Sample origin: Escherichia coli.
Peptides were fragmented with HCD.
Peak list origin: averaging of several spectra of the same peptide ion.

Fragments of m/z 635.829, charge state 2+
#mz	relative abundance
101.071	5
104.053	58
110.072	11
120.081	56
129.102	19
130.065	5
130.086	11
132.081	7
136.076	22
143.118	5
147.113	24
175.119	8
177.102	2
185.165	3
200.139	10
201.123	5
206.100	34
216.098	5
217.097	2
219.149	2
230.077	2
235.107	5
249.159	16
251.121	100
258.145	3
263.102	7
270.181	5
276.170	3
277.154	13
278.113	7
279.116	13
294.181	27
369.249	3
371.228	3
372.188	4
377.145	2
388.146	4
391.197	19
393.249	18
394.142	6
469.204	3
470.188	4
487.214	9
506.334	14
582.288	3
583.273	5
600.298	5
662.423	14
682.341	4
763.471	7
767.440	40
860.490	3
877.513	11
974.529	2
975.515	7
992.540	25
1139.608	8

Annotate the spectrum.
147.11 → y1
294.18 → y2
393.25 → y3
506.33 → y4
662.42 → y6
763.47 → y7
877.51 → y8
992.54 → y9
1139.61 → y10
279.12 → b2
394.14 → b3
129.10 → y1-H2O
130.09 → y1-NH3
276.17 → y2-H2O
277.15 → y2-NH3
860.49 → y8-NH3
974.53 → y9-H2O
975.52 → y9-NH3
251.12 → a2
216.10 → int. NT
230.08 → int. DN
235.11 → int. FD-CO
258.15 → int. TGV
263.10 → int. FD
270.18 → int. GVI
369.25 → int. GVIV
371.23 → int. TGVI
372.19 → int. NTGV
377.15 → int. FDN
388.15 → int. DNTG
104.05 → imm M
120.08 → imm F

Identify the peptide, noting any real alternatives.
  MFDNTGVIVFK | secure

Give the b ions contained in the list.
b2 and b3.